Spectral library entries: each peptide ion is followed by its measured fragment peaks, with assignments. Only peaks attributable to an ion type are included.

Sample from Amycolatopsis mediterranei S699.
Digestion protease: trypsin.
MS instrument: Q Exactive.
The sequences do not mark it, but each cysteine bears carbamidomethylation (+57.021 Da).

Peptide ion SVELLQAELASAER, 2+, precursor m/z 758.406
    (159.113, 78%) <a2>
    (175.119, 23%) <y1>
    (187.108, 87%) <b2>
    (215.139, 10%) <internal EL-CO>
    (227.177, 5%) <internal LL>
    (230.115, 9%) <internal ASA>
    (242.149, 17%) <internal LQ>
    (243.134, 26%) <internal EL>
    (298.141, 8%) <b3-H2O>
    (304.164, 6%) <y2>
    (316.150, 100%) <b3>
    (401.240, 6%) <a4>
    (411.223, 10%) <b4-H2O>
    (429.233, 46%) <b4>
    (462.230, 23%) <y4>
    (533.266, 33%) <y5>
    (646.351, 29%) <y6>
    (775.397, 42%) <y7>
    (776.402, 42%) <y7 M+1>
    (846.431, 69%) <y8>
    (956.478, 16%) <y9-H2O>
    (957.474, 28%) <y9-NH3>
    (974.488, 58%) <y9>
    (1087.570, 27%) <y10>
Estimated probability: 0.99